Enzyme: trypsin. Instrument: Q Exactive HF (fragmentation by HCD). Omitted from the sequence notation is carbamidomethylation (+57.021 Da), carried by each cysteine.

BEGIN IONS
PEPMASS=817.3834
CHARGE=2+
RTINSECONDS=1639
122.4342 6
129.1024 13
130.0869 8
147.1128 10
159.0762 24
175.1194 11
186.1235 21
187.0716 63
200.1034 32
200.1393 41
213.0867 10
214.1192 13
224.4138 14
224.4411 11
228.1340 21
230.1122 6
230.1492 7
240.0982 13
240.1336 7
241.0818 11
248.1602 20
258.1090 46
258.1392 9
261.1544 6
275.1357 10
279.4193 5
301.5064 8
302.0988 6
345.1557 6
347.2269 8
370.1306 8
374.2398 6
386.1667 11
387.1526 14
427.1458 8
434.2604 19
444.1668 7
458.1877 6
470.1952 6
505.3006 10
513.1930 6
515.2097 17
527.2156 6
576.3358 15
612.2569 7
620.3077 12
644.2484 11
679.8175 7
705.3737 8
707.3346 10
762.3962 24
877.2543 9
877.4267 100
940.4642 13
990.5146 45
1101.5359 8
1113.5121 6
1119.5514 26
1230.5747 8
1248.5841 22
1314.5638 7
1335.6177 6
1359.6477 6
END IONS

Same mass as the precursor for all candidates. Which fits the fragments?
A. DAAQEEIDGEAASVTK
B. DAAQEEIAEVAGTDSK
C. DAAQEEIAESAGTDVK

Candidate A: DAAQEEIDGEAASVTK.

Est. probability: 99%
Interpreted peaks: 147.11 (y1+); 248.16 (y2+); 347.23 (y3+); 434.26 (y4+); 505.30 (y5+); 576.34 (y6+); 705.37 (y7+); 762.40 (y8+); 877.43 (y9+); 990.51 (y10+); 1119.55 (y11+); 1248.58 (y12+); 187.07 (b2+); 258.11 (b3+); 386.17 (b4+); 515.21 (b5+); 644.25 (b6+); 129.10 (y1-H2O+); 130.09 (y1-NH3+); 230.15 (y2-H2O+); 1101.54 (y11-H2O+); 1230.57 (y12-H2O+); 1359.65 (y13-NH3+); 679.82 (y13-H2O++); 240.10 (b3-H2O+); 159.08 (a2+); 230.11 (a3+); 200.10 (int. AQ); 302.10 (int. DGE); 387.15 (int. QEE); 458.19 (int. AQEE)